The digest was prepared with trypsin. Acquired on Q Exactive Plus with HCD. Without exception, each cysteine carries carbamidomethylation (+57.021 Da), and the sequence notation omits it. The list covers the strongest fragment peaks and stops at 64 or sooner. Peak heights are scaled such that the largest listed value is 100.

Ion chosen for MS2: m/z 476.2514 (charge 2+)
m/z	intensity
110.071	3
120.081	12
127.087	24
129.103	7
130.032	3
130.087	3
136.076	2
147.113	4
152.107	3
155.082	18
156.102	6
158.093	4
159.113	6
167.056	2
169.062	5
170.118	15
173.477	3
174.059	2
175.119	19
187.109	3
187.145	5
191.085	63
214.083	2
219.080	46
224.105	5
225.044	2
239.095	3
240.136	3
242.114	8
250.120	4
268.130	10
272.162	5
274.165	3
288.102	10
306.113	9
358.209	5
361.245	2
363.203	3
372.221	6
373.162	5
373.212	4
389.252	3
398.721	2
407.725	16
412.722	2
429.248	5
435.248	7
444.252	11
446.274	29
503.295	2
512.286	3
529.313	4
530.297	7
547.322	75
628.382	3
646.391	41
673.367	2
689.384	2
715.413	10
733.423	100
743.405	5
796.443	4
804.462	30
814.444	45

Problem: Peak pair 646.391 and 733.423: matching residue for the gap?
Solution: The gap equals 87.032 and corresponds to serine (S), which has a residue mass of 87.032.

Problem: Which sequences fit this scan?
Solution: M[+15.9949]ASVTGK[+86.0368]R
P(correct): 90%

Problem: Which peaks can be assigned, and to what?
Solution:
733.423 → y6
547.322 → y4
191.085 → a2
219.080 → b2
646.391 → y5
804.462 → y7
446.274 → y3
175.119 → y1
155.082 → b2-64
444.252 → prec-64^2+
288.102 → b3-18
715.413 → y6-18
306.113 → b3
242.114 → b3-64
530.297 → y4-17
372.221 → y2-17
159.113 → SV-28 internal
429.248 → y3-17
272.162 → GK[+86.0368] internal
358.209 → y6-18^2+
158.093 → y1-17
529.313 → y4-18
373.212 → TGK[+86.0368] internal
274.165 → y4^2+
389.252 → y2
187.109 → SV internal
628.382 → y5-18

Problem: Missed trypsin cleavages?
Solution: No missed sites.

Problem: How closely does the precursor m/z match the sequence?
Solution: Error in ppm: +2.9 (calculated m/z 476.2500).

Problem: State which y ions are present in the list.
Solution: y1, y2, y3, y4, y5, y6 and y7.